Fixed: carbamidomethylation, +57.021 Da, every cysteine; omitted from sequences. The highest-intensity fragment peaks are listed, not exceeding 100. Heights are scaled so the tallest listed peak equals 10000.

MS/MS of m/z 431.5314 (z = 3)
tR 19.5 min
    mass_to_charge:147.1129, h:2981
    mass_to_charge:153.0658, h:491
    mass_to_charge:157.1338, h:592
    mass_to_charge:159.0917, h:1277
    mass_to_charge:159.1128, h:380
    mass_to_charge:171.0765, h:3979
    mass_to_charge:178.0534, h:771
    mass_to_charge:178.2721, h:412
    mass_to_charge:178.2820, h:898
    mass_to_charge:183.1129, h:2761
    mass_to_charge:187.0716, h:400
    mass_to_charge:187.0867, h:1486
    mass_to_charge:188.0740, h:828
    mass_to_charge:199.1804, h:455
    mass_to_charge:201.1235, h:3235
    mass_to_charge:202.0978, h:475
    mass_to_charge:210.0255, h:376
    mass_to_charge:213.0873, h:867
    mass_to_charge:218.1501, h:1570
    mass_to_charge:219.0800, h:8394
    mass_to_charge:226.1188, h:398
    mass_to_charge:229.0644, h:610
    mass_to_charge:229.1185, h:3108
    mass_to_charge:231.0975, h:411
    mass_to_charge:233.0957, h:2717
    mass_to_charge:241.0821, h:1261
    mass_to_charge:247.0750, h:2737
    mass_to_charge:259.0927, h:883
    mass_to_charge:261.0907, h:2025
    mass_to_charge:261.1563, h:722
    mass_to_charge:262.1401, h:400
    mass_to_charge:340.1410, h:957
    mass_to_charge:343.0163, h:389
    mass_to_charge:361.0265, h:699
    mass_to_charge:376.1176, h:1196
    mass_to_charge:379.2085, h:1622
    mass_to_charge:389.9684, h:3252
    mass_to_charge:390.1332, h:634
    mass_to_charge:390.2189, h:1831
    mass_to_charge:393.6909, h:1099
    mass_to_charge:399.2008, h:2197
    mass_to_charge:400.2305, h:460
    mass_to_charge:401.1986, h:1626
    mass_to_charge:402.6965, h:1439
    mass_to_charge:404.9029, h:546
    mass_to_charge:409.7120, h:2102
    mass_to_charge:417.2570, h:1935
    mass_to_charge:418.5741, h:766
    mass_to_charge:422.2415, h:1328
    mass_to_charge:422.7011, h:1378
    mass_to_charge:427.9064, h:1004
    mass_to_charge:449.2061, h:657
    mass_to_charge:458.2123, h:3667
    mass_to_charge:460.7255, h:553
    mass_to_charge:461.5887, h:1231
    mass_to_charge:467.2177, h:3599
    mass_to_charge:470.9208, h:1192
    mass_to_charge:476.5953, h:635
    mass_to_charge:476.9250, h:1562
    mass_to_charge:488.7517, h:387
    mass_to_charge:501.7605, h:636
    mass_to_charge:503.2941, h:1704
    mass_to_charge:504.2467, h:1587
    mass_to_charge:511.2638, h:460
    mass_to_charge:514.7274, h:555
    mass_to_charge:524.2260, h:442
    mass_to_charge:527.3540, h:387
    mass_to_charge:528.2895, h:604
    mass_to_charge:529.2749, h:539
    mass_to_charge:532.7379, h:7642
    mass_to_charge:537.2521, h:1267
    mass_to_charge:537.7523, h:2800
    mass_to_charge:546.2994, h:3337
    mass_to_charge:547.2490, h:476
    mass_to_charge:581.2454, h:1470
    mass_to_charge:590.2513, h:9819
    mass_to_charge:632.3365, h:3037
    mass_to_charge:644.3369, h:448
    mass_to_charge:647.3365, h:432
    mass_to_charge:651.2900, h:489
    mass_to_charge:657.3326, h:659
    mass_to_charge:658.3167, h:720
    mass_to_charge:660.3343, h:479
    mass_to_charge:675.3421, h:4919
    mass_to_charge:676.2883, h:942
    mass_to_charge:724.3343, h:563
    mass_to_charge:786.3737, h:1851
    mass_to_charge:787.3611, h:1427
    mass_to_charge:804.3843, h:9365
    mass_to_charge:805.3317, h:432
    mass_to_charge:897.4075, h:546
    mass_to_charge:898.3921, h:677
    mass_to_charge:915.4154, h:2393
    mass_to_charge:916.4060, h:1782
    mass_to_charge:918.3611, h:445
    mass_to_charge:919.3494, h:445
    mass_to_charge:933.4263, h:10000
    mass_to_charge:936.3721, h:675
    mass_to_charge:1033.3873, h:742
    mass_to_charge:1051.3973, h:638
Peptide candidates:
1) LDMEEEERNK (confidence 0.99)
Formula: C51H85N15O22S
Monoisotopic mass: 1291.5714 Da
Error: +0.7 ppm
Intensity explained: 60%
Cleavages seen: 9 of 9
Residues whose order the peaks leave open: none
Peaks accounted for:
m/z 147.1129: y1
m/z 201.1235: a2
m/z 219.0800: int(DM-CO)
m/z 229.1185: b2
m/z 231.0975: int(EE-CO)
m/z 233.0957: int(ME-CO)
m/z 241.0821: int(EE-H2O)
m/z 247.0750: int(DM)
m/z 259.0927: int(EE)
m/z 261.0907: int(ME)
m/z 261.1563: y2
m/z 376.1176: int(DME)
m/z 390.1332: int(MEE)
m/z 393.6909: y6-H2O^2
m/z 400.2305: y3-NH3
m/z 402.6965: y6^2
m/z 417.2570: y3
m/z 458.2123: y7-H2O^2
m/z 467.2177: y7^2
m/z 524.2260: y8-NH3^2
m/z 528.2895: y4-H2O
m/z 529.2749: y4-NH3
m/z 532.7379: y8^2
m/z 546.2994: y4
m/z 581.2454: y9-H2O^2
m/z 590.2513: y9^2
m/z 657.3326: y5-H2O
m/z 658.3167: y5-NH3
m/z 675.3421: y5
m/z 786.3737: y6-H2O
m/z 787.3611: y6-NH3
m/z 804.3843: y6
m/z 915.4154: y7-H2O
m/z 916.4060: y7-NH3
m/z 933.4263: y7

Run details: The study's record names Homo sapiens and Mus musculus. Experimental condition: genotype: JMJD5 catalytically dead mutant. Protein digestion was performed with trypsin. MS/MS on Orbitrap Fusion Lumos, fragmentation by HCD.